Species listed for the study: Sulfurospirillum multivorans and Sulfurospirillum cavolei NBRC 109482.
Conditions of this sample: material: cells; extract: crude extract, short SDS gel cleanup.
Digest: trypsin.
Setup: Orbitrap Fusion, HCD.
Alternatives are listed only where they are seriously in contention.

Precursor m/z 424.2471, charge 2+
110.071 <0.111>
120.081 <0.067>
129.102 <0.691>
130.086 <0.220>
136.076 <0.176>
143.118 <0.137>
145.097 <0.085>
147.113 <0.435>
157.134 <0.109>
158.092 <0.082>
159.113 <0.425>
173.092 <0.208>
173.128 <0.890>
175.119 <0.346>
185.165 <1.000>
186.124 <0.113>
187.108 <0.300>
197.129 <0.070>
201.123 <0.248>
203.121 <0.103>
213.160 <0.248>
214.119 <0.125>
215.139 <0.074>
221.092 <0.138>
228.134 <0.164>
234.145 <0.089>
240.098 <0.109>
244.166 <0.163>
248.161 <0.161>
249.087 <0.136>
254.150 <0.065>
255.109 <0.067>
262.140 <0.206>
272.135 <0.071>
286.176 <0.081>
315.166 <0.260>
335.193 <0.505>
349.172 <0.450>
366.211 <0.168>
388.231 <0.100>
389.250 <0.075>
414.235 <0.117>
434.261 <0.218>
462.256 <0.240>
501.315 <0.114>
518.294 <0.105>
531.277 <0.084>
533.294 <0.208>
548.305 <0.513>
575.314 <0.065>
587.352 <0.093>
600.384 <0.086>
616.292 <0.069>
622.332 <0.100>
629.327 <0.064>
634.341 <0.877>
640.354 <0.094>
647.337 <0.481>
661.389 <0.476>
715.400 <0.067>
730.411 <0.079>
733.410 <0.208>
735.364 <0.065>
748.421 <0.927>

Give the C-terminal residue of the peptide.
It is lysine (K).

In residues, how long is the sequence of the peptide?
8 residues in total.

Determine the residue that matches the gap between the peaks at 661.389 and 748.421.
Observed 87.032, residue mass 87.032, matched to serine (S).

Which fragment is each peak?
129.102 (y1-H2O) | 130.086 (y1-NH3) | 147.113 (y1) | 159.113 (a2) | 187.108 (b2) | 248.161 (y2) | 315.166 (internal SIN) | 335.193 (y3) | 414.235 (b4) | 434.261 (y4) | 531.277 (y5-NH3) | 548.305 (y5) | 661.389 (y6) | 730.411 (y7-H2O) | 748.421 (y7)

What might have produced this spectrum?
VSINVSTK
Assignment confidence: high, 99%
Apparently also in the isolation window: IVTALSDK [z=2] - 213.160 (b2) | 262.140 (y2) | 349.172 (y3) | 462.256 (y4) | 533.294 (y5) | 634.341 (y6) | 733.410 (y7)